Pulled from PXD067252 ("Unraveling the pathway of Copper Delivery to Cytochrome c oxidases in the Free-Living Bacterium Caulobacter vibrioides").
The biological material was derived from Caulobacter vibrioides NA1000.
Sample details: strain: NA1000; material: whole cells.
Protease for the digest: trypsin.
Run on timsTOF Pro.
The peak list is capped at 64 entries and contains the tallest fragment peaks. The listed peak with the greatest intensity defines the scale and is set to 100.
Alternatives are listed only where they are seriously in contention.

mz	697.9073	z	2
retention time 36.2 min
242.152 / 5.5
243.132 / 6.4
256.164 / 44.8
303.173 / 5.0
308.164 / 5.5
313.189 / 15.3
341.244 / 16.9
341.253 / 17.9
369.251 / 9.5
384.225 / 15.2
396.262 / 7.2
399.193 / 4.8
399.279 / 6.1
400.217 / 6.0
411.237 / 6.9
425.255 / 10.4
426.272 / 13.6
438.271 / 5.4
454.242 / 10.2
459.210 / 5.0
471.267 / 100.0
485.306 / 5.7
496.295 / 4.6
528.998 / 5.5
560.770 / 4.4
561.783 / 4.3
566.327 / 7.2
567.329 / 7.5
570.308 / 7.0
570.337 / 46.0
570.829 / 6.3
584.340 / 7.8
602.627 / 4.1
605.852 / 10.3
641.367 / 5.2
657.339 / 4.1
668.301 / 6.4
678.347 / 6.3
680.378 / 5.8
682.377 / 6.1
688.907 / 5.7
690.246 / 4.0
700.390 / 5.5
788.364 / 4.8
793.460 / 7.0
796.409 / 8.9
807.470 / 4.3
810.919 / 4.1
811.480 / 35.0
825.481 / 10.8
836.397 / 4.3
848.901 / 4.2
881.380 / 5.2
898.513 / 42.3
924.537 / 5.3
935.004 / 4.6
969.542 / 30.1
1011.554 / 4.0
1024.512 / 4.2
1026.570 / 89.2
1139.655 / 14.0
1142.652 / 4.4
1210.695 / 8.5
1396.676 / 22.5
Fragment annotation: internal IQ at 242.152, b3 at 256.164, y3 at 303.173, internal AALG at 313.189, a4 at 341.253, b4 at 369.251, internal ASIQ at 400.217, b5 at 426.272, internal IQVP at 438.271, y5-NH3 at 454.242, y5 at 471.267, b7-H2O at 566.327, y6 at 570.337, b7 at 584.340, y13++ at 605.852, y14++ at 641.367, precursor-H2O++ at 688.907, b9-H2O at 807.470, y8 at 811.480, b9 at 825.481, y9 at 898.513, y10 at 969.542, y11 at 1026.570, y12 at 1139.655, y13 at 1210.695
Best match: IAALGASIQVPAGAR
ID confidence: 0.99
Modified residues: none
Elemental formula: C61H107N19O18
Precursor error: -2.9 ppm
Cleavages seen: 10 of 14
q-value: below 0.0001
Protein: Imidazolonepropionase related amidohydrolase (CCNA_02051, A0A0H3C8U8)
Residues: 50-64
Organism: Caulobacter vibrioides